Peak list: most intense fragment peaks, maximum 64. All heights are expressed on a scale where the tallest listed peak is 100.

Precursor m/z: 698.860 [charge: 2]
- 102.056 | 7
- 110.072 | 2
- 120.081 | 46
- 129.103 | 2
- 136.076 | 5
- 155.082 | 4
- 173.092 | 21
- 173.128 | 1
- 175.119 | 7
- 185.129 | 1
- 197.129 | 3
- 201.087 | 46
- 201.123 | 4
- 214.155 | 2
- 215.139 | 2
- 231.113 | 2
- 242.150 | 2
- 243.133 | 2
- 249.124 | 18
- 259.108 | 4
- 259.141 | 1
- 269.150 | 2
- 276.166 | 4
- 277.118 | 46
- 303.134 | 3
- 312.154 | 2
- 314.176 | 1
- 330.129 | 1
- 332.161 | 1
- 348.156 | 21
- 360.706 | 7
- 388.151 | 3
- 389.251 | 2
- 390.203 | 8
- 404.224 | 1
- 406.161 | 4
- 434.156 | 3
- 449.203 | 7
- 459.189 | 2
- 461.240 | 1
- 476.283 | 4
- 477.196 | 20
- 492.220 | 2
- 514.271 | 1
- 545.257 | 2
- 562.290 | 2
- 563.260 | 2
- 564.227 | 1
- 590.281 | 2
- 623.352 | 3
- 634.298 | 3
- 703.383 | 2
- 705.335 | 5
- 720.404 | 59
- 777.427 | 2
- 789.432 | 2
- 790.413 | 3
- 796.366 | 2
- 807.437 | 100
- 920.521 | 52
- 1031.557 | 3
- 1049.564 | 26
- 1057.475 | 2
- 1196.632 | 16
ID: AEFEISPFSITR [very strong, 99%]
Chemical formula: C64H97N15O20
Intensity explained: 91%
Bonds covered: 10 of 11
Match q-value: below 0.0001
Taxon: Photorhabdus laumondii
Precursor neutral mass: 1395.705 Da
Assignments: imm E (102.056) | imm F (120.081) | a2 (173.092) | int. IS-CO (173.128) | y1 (175.119) | int. IT-H2O (197.129) | b2 (201.087) | int. IS (201.123) | int. IT (215.139) | int. EI (243.133) | int. EF-CO (249.124) | int. EF-H2O (259.108) | y2-NH3 (259.141) | y2 (276.166) | int. EF (277.118) | int. SPF (332.161) | b3 (348.156) | y6^2 (360.706) | int. EFE-H2O (388.151) | y3 (389.251) | int. FEI (390.203) | y7^2 (404.224) | int. EFE (406.161) | a4 (449.203) | b4-H2O (459.189) | y4 (476.283) | b4 (477.196) | a5 (562.290) | b5 (590.281) | y5 (623.352) | y6-NH3 (703.383) | y6 (720.404) | y7-H2O (789.432) | y7-NH3 (790.413) | y7 (807.437) | y8 (920.521) | y9-H2O (1031.557) | y9 (1049.564) | y10 (1196.632)

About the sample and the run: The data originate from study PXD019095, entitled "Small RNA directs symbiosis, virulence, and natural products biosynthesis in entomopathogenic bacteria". Species: Photorhabdus laumondii. The proteins had been digested by trypsin. Instrument: Q Exactive.